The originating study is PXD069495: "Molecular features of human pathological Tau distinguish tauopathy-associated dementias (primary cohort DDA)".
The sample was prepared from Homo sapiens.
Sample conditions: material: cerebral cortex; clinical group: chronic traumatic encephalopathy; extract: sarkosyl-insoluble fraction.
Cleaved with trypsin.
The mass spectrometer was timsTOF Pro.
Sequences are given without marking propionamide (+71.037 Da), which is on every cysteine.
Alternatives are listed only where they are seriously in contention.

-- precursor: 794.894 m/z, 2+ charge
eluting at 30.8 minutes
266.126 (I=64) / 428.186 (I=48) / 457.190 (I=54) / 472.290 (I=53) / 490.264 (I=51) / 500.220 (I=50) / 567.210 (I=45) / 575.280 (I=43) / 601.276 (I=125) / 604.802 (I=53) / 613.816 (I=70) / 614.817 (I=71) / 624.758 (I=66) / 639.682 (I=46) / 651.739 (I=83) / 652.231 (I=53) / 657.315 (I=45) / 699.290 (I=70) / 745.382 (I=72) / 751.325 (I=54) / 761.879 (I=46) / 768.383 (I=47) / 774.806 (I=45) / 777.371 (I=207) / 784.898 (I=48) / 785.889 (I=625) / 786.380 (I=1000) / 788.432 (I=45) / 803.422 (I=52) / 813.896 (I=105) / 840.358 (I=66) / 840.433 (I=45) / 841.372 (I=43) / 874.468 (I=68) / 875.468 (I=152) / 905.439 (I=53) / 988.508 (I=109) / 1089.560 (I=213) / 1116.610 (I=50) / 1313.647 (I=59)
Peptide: QFSHTNAALEEVSR
Reliability: high
Mods: none
Calculated monoisotopic mass: 1587.7641 Da
Bond coverage: 7 of 13
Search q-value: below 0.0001
Protein match: Reticulon-3 (RTN3, O95197)
Residues: 314-327
Species: Homo sapiens
Measured neutral mass: 1587.773 Da
Order not fixed by the main ion series: Q1-F2, A8-E10, E11-R14
Marked peaks:
| m/z | ion |
|---|---|
| 490.264 | y4 |
| 803.422 | y7 +ALE |
| 874.468 | y8 +A |
| 988.508 | y9 +N |
| 1089.560 | y10 +T |
| 613.816 | y11^2 +H |
| 1313.647 | y12 +S |
| 500.220 | b4 |
| 601.276 | b5 +T |
| 604.802 | y11-H2O^2 |
| 840.358 | b8-NH3 |
| 785.889 | p-H2O^2 |
| 786.380 | p-NH3^2 |